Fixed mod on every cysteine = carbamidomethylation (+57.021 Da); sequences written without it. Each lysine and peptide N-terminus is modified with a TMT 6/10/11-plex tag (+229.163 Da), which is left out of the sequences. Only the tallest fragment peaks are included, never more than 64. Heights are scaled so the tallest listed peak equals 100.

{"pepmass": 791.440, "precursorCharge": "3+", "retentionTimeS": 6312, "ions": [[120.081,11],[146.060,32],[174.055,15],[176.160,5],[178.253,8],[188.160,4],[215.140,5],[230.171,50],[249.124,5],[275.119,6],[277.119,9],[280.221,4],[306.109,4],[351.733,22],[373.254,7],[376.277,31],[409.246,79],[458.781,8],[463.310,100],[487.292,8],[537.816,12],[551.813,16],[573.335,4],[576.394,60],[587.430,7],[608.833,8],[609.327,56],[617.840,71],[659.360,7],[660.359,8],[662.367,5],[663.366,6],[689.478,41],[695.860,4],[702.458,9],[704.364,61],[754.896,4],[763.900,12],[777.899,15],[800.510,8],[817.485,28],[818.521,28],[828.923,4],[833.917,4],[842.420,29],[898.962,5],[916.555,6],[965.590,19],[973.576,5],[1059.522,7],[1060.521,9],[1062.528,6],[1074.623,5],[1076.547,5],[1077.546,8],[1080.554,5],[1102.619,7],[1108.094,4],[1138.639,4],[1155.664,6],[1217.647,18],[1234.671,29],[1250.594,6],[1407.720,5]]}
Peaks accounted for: 376.277 y1+, 463.310 y2+, 576.394 y3+, 689.478 y4+, 818.521 y5+, 965.590 y6+, 1155.664 y7+, 587.430 b1+, 702.458 b2+, 351.733 b2++, 817.485 b3+, 409.246 b3++, 916.555 b4+, 458.781 b4++, 973.576 b5+, 487.292 b5++, 1102.619 b6+, 551.813 b6++, 1217.647 b7+, 609.327 b7++, 1407.720 b8+, 704.364 b8++, 777.899 b9++, 842.420 b10++, 898.962 b11++, 800.510 y5-H2O+, 1138.639 y7-NH3+, 1074.623 a6+, 249.124 internal FE-CO, 277.119 internal FE, 306.109 internal DW[Trp->Kynurenin], 120.081 imm. F, 230.171 cleaved tag
Peptide call: KDDVGEDW[Trp->Kynurenin]FELISK
Reliability: 0.90
Next best: n/a
Modified residues: oxidation to kynurenine on W8; Share of listed intensity explained: 71%; Bond coverage: 13 of 13; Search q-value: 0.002; Protein match: Lysine--tRNA ligase (lysS, B8FZE8); Location: 84-97; Taxon: Desulfitobacterium hafniense

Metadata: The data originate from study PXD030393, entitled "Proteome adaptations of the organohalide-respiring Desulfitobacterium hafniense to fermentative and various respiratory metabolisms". Sample source (organism): Desulfitobacterium hafniense DCB-2. Proteins were digested with trypsin. The mass spectrometer used was Orbitrap Fusion Lumos, with HCD as the fragmentation method.